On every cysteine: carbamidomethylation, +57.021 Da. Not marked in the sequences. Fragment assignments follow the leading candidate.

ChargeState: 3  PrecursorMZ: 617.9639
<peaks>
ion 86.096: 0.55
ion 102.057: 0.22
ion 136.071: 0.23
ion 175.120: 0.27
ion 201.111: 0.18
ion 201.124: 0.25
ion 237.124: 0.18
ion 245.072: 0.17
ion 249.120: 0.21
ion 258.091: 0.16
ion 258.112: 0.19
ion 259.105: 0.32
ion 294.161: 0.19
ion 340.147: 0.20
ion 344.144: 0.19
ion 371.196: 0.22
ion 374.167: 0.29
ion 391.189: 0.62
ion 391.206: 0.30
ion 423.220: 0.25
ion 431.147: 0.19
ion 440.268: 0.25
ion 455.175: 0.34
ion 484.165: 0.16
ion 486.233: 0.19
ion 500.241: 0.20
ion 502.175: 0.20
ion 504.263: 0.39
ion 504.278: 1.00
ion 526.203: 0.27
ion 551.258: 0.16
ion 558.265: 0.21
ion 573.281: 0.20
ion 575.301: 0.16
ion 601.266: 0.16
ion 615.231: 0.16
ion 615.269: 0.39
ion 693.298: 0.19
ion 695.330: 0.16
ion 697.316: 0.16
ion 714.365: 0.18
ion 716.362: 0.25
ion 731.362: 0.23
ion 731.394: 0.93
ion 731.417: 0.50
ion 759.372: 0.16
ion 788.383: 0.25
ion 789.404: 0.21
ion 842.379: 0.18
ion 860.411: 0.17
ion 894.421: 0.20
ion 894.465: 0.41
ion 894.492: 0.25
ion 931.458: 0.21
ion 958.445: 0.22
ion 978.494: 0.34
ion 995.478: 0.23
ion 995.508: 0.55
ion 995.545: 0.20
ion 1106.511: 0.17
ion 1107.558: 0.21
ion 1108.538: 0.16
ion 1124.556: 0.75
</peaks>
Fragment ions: L/I immonium = 86.096 | y1 = 175.120 | int(LS) = 201.124 | b3-H2O = 340.147 | int(DID) = 344.144 | y3-NH3 = 374.167 | y3 = 391.189 | b4-H2O = 455.175 | y4 = 504.278 | b6 = 615.269 | y6-NH3 = 714.365 | y6 = 731.394 | y7 = 894.465 | b9 = 958.445 | y8-NH3 = 978.494 | y8 = 995.508 | y9 = 1124.556
Best candidate: EDIDAAIETYNLLSER
Conf.: almost certain, 99%
Modifications: none | Chemical formula: C79H126N20O31 | Calculated monoisotopic mass: 1850.8898 Da | Error: -10.7 ppm | Protein: Ribonucleoside-diphosphate reductase large subunit (RRM1, P23921) | Position in protein: 181-196 | Neutral mass: 1850.870 Da

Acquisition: Derived from Homo sapiens. Sample conditions: strain: 201B7 induced pluripotent stem cell line (passage 32); material: cell lysate tryptic digest. Protein digestion was performed with trypsin. Spectra from TripleTOF 5600.